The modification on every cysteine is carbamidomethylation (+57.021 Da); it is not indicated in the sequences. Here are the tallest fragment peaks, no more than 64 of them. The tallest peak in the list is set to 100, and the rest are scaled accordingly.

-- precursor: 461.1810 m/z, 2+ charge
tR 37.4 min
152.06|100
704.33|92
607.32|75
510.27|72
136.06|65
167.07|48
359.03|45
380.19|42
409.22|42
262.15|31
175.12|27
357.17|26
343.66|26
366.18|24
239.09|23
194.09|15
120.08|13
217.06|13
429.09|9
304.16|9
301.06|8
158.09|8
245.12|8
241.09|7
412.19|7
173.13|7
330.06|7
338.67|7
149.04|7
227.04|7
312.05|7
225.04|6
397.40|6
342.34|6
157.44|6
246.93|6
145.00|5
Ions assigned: 607.32 y5; 510.27 y4; 409.22 y3; 262.15 y2; 175.12 y1; 120.08 imm F; 217.06 b2-H3PO4; 304.16 y5^2; 158.09 y1-NH3; 245.12 y2-NH3; 412.19 p-H3PO4^2; 338.67 y6-H3PO4^2
Call: M[+15.9949]S[+79.9663]PTFSR
Confidence: firm
Modified residues: oxidation on M1 and phosphorylation on S2; Chemical formula: C35H57N10O15PS; Bonds covered: 5 of 6; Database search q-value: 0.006; Neutral mass: 920.347 Da; Specificity: one end was not made by the enzyme; Residues whose order the peaks leave open: M1-S2

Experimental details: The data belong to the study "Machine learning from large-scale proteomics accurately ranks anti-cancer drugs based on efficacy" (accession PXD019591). This one is from Homo sapiens. Recorded for this sample: material: cancer cell line. Cleavage enzyme: trypsin. Mass spectrometer: Q Exactive Plus.